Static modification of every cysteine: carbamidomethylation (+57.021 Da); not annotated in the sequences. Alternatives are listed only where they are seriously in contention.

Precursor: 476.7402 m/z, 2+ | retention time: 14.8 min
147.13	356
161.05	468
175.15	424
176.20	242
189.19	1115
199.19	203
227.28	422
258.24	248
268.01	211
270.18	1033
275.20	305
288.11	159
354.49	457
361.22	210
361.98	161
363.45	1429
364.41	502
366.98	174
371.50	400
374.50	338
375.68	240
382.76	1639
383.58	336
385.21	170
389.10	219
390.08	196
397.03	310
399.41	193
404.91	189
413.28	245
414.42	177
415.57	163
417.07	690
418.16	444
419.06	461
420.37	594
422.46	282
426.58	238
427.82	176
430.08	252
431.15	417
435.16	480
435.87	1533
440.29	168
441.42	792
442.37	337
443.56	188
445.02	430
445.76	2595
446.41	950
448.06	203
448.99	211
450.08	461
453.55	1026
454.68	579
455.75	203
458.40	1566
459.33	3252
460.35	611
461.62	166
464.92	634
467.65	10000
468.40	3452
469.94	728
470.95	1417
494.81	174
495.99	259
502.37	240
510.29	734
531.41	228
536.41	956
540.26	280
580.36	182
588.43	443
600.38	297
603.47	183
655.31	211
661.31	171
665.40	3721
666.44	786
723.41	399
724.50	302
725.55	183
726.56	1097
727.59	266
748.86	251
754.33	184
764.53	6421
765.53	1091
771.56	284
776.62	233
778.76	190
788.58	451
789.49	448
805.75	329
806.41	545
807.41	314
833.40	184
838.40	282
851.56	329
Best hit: TSVENFQK
Match probability: 0.99
Modified residues: none
Formula: C41H65N11O15
Intensity explained: 41%
Ions assigned:
147.13,y1
275.20,y2
422.46,y3
536.41,y4
665.40,y5
764.53,y6
382.76,y6^2
851.56,y7
189.19,b2
531.41,b5
806.41,b7
258.24,y2-17
270.18,b3-18
467.65,precursor-18^2
666.44,y5 iso1
765.53,y6 iso1
807.41,b7 iso1

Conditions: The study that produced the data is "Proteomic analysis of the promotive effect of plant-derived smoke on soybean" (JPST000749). Conditions of this sample: organism: Glycine max (soybean). Cleaved with trypsin. The measurements were made on LTQ Orbitrap. MS2 resolution: low (0.5 m/z tolerance).